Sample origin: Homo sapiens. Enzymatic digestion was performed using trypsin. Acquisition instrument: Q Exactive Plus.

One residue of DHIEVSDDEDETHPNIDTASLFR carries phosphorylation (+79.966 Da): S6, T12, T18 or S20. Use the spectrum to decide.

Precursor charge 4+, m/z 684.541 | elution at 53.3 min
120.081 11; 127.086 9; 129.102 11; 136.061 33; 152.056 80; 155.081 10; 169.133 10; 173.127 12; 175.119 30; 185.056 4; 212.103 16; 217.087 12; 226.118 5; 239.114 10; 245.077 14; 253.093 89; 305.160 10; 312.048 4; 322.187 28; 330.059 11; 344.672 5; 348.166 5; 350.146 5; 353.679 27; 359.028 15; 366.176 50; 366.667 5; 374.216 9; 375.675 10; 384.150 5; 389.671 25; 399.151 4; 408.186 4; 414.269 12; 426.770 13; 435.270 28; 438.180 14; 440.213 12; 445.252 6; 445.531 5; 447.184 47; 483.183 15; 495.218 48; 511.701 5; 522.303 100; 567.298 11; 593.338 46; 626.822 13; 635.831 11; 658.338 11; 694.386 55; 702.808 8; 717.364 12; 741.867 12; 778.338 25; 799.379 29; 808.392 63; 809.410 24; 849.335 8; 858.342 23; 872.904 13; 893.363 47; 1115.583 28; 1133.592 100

Site assignment: S6 (DHIEVS(ph)DDEDETHPNIDTASLFR). Take y14^2 at 808.392 and y15^2 at 872.904: this evidence fits S6 and not T12. With the modification on S6 there is a fit to y6 at 694.386, y14^2 at 808.392 and y10 at 1133.592; with it on T18 there is not. Localization to S6 is in line with y4 at 522.303, y14^2 at 808.392 and y10 at 1133.592; localization to S20 is not.

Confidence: high, 98%
Identified fragments: Imm-F at 120.08, y1 at 175.12, int PN at 212.10, int TH at 239.11, int DE at 245.08, b2 at 253.09, y2-NH3 at 305.16, y2 at 322.19, b3-H2O at 348.17, b3 at 366.18, b7-H3PO4^2 at 389.67, y3 at 435.27, int PNID at 440.21, b8-H3PO4^2 at 447.18, int DETH at 483.18, b4 at 495.22, b9-H3PO4^2 at 511.70, y4 at 522.30, y10^2 at 567.30, y5 at 593.34, y11-H2O^2 at 626.82, y11^2 at 635.83, y6 at 694.39, y13-H2O^2 at 741.87, b7-H3PO4 at 778.34, y14-H2O^2 at 799.38, y14^2 at 808.39, y7 at 809.41, b15-H3PO4^2 at 858.34, y15^2 at 872.90, b8-H3PO4 at 893.36, y10-H2O at 1115.58, y10 at 1133.59